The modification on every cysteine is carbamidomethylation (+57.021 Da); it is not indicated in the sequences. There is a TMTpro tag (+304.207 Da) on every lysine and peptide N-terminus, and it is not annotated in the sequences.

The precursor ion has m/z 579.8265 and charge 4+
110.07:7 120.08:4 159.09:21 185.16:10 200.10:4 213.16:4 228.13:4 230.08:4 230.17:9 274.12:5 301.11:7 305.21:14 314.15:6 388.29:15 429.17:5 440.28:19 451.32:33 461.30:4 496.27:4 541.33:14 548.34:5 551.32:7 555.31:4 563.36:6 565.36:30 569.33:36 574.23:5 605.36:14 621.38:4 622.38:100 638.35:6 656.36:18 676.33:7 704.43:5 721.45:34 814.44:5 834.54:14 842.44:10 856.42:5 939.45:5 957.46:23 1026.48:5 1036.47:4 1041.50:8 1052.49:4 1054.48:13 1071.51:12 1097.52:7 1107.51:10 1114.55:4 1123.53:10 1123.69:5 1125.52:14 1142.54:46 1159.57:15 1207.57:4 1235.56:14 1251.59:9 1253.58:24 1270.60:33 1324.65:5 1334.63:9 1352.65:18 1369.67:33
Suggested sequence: TYSWDNAQVLLVGNK - 0.60; or TYSWDNAQVILVGNK - 0.40
The I/L forms fit the peaks equally well.
Precursor neutral mass: 2315.277 Da
Peak labels for the leading candidate:
622.38: y3
1142.54: b7
569.33: b2
721.45: y4
1270.60: b8
1369.67: b9
451.32: y1
565.36: y2
1253.58: b8-NH3
957.46: b5
159.09: W immonium
656.36: b3
1352.65: b9-NH3
834.54: y5
541.33: a2
305.21: whole tag
1125.52: b7-NH3
605.36: y3-NH3
1054.48: b6-NH3
1071.51: b6
842.44: b4
185.16: internal VL-CO
551.32: b2-H2O
301.11: internal DNA
638.35: b3-H2O
314.15: internal NAQ
939.45: b5-H2O
274.12: internal SW
814.44: a4
704.43: y4-NH3
548.34: y2-NH3
429.17: internal DNAQ
213.16: internal VL
1114.55: a7
228.13: internal QV
200.10: internal AQ
230.08: internal DN

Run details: The sample was prepared from Rattus norvegicus. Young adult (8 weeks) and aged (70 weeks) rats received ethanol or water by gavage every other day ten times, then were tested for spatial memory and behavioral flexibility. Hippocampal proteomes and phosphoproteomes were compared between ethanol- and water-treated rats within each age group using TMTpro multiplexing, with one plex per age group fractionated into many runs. Sample conditions: material: hippocampus; time: young adult (8 weeks old at start); tmt mix: ethanol gavage and water gavage rats; fraction: 12. The proteins were cleaved with trypsin. These spectra were measured on Q Exactive HF.